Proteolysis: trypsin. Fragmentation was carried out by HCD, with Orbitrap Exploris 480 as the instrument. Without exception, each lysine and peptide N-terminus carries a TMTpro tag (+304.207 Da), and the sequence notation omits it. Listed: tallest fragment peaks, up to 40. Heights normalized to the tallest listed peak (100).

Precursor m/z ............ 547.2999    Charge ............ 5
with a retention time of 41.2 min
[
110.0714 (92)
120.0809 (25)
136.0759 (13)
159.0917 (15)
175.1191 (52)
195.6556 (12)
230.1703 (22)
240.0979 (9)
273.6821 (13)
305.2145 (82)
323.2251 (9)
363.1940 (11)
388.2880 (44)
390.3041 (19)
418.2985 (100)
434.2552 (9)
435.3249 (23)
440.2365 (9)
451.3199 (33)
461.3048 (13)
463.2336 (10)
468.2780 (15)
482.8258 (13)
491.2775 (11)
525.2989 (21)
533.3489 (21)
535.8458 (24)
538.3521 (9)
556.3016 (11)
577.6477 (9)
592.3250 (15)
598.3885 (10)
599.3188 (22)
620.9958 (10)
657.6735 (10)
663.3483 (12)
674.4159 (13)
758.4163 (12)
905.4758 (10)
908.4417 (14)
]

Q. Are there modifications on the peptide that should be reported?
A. No, none.

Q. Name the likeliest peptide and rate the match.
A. LQQAQEMLKEAEERHQR (confidence 99%)

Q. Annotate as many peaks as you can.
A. 110.0714 imm. H, 175.1191 y1, 305.2145 cleaved tag, 363.1940 y5++, 390.3041 a1, 418.2985 b1, 440.2365 y3, 463.2336 y7++, 577.6477 y11+++, 663.3483 y13+++, 674.4159 b3, 908.4417 y7-NH3

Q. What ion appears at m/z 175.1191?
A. That peak, m/z 175.1191, is y1: the last residue (R), charge 1+.

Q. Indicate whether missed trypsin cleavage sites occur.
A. Missed cleavages: 2; C-terminal to K9 and R14.

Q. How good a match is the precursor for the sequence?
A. Theoretical m/z = 547.3010, thus error = -2.0 ppm.

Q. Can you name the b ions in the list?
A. b1 and b3.